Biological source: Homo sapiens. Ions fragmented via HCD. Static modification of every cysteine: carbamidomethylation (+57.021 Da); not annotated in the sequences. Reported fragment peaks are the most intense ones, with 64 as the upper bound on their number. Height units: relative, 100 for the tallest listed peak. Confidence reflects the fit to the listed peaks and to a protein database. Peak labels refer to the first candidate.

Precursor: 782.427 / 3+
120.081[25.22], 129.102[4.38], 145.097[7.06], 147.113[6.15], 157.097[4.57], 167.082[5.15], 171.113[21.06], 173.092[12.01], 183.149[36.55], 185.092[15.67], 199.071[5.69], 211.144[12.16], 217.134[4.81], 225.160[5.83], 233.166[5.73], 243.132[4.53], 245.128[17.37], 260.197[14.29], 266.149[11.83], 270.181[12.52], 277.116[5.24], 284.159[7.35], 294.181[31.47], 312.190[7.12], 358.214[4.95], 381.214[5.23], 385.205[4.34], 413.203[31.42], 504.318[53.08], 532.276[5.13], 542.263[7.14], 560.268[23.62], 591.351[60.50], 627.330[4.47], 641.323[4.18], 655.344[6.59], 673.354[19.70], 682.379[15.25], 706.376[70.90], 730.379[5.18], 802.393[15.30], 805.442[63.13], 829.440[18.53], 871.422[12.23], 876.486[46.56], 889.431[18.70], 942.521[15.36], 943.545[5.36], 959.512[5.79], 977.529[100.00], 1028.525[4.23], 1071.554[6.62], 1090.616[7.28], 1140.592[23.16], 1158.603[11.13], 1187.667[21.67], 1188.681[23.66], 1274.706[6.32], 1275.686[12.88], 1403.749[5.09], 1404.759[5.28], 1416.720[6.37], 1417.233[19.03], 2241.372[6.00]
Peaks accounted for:
m/z 147.113: y1
m/z 260.197: y2
m/z 504.318: y4
m/z 591.351: y5
m/z 706.376: y6
m/z 805.442: y7
m/z 876.486: y8
m/z 977.529: y9
m/z 1090.616: y10
m/z 1187.667: y11
m/z 1274.706: y12
m/z 1403.749: y13
m/z 171.113: b2
m/z 270.181: b3
m/z 682.379: b7
m/z 829.440: b8
m/z 942.521: b9
m/z 1158.603: b11
m/z 129.102: y1-H2O
m/z 959.512: y9-H2O
m/z 1140.592: b11-H2O
m/z 145.097: int. TA-CO
m/z 157.097: int. GV
m/z 167.082: int. PS-H2O
m/z 173.092: int. TA
m/z 183.149: int. PI-CO
m/z 185.092: int. PS
m/z 211.144: int. PI
m/z 217.134: int. PF-CO
m/z 243.132: int. LE
m/z 245.128: int. PF
m/z 266.149: int. VPS-H2O
m/z 277.116: int. EF
m/z 284.159: int. VPS
m/z 294.181: int. PIT-H2O
m/z 312.190: int. PIT
m/z 358.214: int. PFL
m/z 413.203: int. PSVE
m/z 560.268: int. PSVEF
m/z 673.354: int. PSVEFL
m/z 120.081: immonium F
m/z 1188.681: y11 M+1
m/z 1404.759: y13 M+1
Match: IGVPSVEFLESPITAVDSPFLK, 99%
Chemical formula: C110H173N23O33 | Calculated monoisotopic mass: 2344.2566 Da | Intensity explained: 84% | Bond coverage: 16 of 21 | Protein's organism: Homo sapiens | Measured neutral mass: 2344.259 Da